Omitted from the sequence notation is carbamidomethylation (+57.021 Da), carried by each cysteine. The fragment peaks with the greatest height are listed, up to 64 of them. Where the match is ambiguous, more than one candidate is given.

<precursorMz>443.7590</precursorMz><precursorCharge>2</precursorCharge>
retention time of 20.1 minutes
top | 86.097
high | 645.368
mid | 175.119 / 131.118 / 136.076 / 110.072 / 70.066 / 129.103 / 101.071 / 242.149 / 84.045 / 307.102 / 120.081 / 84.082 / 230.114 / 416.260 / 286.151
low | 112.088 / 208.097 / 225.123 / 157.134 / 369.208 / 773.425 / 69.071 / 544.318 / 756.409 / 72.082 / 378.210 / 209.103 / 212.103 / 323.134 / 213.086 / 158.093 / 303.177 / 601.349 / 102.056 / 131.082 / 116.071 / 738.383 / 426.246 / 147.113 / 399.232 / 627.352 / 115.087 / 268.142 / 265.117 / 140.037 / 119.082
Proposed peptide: IQTQLQR
How sure: near certain, 99%
PTMs: none | Intensity explained: 60% | Bond coverage: 6 of 6 | From protein: Aminopeptidase N (ANPEP, P15144) | Protein positions: 642-648 | Measured neutral mass: 885.503 Da | Order taken from the database: none
Fragment matches: y1 (175.119), y2 (303.177), y3 (416.260), y4 (544.318), y5 (645.368), y6 (773.425), b2 (242.149), y1-NH3 (158.093), y2-NH3 (286.151), y3-NH3 (399.232), y5-H2O (627.352), y6-H2O^2 (378.210), b2-NH3 (225.123), internal QT-H2O (212.103), internal QT (230.114), imm(Q-NH3) (84.045), imm(L/I) (86.097), imm(Q) (101.071), imm(R-NH3) (112.088)

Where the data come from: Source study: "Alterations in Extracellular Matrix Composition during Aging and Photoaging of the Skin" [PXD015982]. Source organism: Homo sapiens. Conditions of this sample: material: skin, inner arm (sun-protected); extract: cellular fraction (NaCl/CHAPS). Enzyme used for proteolysis: trypsin. Acquisition was done on LTQ Orbitrap Velos.